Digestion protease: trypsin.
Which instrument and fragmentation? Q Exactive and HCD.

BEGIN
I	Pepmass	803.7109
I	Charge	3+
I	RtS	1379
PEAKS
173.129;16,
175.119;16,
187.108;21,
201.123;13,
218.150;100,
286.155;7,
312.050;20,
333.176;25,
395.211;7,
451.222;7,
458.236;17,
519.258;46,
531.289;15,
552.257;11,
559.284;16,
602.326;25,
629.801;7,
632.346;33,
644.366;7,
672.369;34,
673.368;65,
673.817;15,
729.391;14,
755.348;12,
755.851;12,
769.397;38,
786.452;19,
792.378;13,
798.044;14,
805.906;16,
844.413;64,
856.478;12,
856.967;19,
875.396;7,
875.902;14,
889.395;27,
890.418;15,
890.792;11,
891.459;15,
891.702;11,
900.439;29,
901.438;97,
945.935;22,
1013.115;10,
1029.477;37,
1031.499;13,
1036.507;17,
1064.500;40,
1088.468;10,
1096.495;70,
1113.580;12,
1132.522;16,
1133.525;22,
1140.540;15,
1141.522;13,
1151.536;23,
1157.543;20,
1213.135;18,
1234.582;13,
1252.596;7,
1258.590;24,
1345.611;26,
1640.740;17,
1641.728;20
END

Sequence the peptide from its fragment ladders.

For the precursor at m/z 803.7109 in charge state 3+, the neutral mass is 2408.111 Da.

Beginning at water plus a proton (19.018), read the y ions from the C-terminus:
y2 218.150: +199.132 = a gap consistent with A + K
y3 333.176: +115.026 = D
y4 519.258: +186.082 = W
y5 632.346: +113.088 = L/I
y6 769.397: +137.051 = H
y7 900.439: +131.042 = M
y8 1029.477: +129.038 = E
y9 1157.543: +128.066 = Q
y10 1258.590: +101.047 = T
y11 1345.611: +87.021 = S
Subtract the last y ion from the whole peptide (MH+): 1063.51 = a gap that this step does not resolve

b ladder (N-terminus first), start = proton (1.007):
b 458.236: +457.229 = a gap that this step does not resolve
b 559.284: +101.048 = T
b 672.369: +113.085 = L/I
b 729.391: +57.022 = G
b 844.413: +115.022 = D
b 901.438: +57.025 = G
b 1064.500: +163.062 = Y
b 1151.536: +87.036 = S
b 1252.596: +101.060 = T
b 1640.740: +388.144 = a gap that this step does not resolve

So far the sequence reads [gap 457.229]TLGDGYSTQEMHLWD[gap 199.132], with masses in place of the unread parts. Any L could be I.

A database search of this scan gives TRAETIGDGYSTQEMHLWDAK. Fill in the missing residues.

- TRAE: calculated 457.228, observed 457.229
- AK: calculated 199.132, observed 199.132
Peptide mass: 2408.107 Da (calculated).

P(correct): 99%
Peak assignments:
m/z 218.150: y2
m/z 333.176: y3
m/z 519.258: y4
m/z 632.346: y5
m/z 769.397: y6
m/z 900.439: y7
m/z 1029.477: y8
m/z 1157.543: y9
m/z 1258.590: y10
m/z 629.801: y10(2+)
m/z 1345.611: y11
m/z 458.236: b4
m/z 559.284: b5
m/z 672.369: b6
m/z 729.391: b7
m/z 844.413: b8
m/z 901.438: b9
m/z 451.222: b9(2+)
m/z 1064.500: b10
m/z 1151.536: b11
m/z 1252.596: b12
m/z 755.348: b14(2+)
m/z 1640.740: b15
m/z 889.395: b16(2+)
m/z 945.935: b17(2+)
m/z 1096.495: b19(2+)
m/z 201.123: y2-NH3
m/z 1133.525: b11-H2O
m/z 1234.582: b12-H2O
m/z 531.289: a5
m/z 1036.507: a10
m/z 798.044: precursor-NH3(3+)
m/z 552.257: internal HLWD
m/z 755.851: b14(2+)+i